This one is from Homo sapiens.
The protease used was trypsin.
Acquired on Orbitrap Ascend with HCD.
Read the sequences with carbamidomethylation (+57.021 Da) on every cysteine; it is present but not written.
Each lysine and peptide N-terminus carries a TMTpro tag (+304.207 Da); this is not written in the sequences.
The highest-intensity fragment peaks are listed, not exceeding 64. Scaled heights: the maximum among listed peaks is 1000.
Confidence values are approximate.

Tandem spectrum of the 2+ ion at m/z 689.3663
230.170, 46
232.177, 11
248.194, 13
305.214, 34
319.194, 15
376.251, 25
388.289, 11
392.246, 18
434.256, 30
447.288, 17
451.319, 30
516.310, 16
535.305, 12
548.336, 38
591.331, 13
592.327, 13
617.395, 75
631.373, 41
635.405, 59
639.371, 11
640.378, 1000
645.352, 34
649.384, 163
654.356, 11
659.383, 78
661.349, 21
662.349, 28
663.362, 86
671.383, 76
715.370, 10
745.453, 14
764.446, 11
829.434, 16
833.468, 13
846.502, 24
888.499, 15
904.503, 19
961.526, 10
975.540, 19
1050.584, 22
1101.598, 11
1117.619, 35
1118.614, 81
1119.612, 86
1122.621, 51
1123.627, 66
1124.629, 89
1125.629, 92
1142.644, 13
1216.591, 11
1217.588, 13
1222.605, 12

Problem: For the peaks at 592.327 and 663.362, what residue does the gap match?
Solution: The two peaks differ by 71.035; this matches alanine (A), residue mass 71.037.

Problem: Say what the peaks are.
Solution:
305.214,intact tag
434.256,b(1)
451.319,y(1)
535.305,b(2)
592.327,b(3)
617.395,y(3)-H3PO4
640.378,p-H3PO4^2
645.352,b(4)-H2O
663.362,b(4)
715.370,y(3)
745.453,y(5)-H3PO4
829.434,b(6)-H3PO4
846.502,y(6)-H3PO4

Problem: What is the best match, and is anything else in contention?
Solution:
- ETGAPS(ph)K - very strong, 98%

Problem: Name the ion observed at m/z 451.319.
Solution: Ion y(1) is the peak at m/z 451.319: the last residue (K), charge 1+.

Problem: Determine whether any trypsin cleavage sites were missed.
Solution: None.

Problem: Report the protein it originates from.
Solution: RNA-binding protein 10 (RBM10, P98175), residues 628 to 634.

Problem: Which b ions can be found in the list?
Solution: b1, b2, b3 and b4.